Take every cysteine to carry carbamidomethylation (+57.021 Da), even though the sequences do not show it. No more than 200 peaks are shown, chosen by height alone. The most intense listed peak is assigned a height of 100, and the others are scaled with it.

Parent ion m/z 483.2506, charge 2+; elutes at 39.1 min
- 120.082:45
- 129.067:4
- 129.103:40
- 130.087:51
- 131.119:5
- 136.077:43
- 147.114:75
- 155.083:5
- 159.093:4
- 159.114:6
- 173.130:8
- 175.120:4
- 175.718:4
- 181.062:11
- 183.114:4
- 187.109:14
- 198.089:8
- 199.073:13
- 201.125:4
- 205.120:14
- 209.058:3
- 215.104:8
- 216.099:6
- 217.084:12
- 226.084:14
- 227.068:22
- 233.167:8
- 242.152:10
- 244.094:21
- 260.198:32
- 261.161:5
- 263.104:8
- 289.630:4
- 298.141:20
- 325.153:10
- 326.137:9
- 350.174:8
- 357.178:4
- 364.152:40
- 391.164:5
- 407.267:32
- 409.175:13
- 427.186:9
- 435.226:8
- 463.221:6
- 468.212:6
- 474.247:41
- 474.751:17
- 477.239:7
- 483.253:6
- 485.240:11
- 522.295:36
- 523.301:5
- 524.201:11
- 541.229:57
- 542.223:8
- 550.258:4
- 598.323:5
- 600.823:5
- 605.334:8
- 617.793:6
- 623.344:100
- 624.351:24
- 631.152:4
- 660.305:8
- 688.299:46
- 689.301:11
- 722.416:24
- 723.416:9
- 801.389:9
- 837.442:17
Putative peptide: QDVTDFIK (99%)
Theoretical neutral mass: 964.4866 Da | Error: +0.1 ppm | Backbone bonds with an ion: 7 of 7 | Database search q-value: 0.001 | Neutral mass: 964.487 Da
Fragment ions: 120.082 [immonium F], 129.103 [y1-H2O], 130.087 [y1-NH3], 147.114 [y1], 173.130 [internal VT-CO], 183.114 [internal VT-H2O], 187.109 [internal DV-CO], 199.073 [internal TD-H2O], 201.125 [internal VT], 215.104 [internal DV], 216.099 [a2], 217.084 [internal TD], 226.084 [b2-H2O], 227.068 [b2-NH3], 233.167 [internal FI-CO], 244.094 [b2], 260.198 [y2], 261.161 [internal FI], 263.104 [internal DF], 325.153 [b3-H2O], 326.137 [b3-NH3], 364.152 [internal TDF], 407.267 [y3], 427.186 [b4-NH3], 463.221 [internal VTDF], 474.247 [p-H2O^2], 474.751 [p-H2O^2+i], 477.239 [internal TDFI], 483.253 [p^2], 522.295 [y4], 523.301 [y4+i], 541.229 [b5-H2O], 605.334 [y5-H2O], 623.344 [y5], 624.351 [y5+i], 688.299 [b6-H2O], 689.301 [b6-H2O+i], 722.416 [y6], 723.416 [y6+i], 801.389 [b7-H2O], 837.442 [y7]

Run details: The digesting enzyme was trypsin. Setup: Orbitrap Exploris 480, HCD.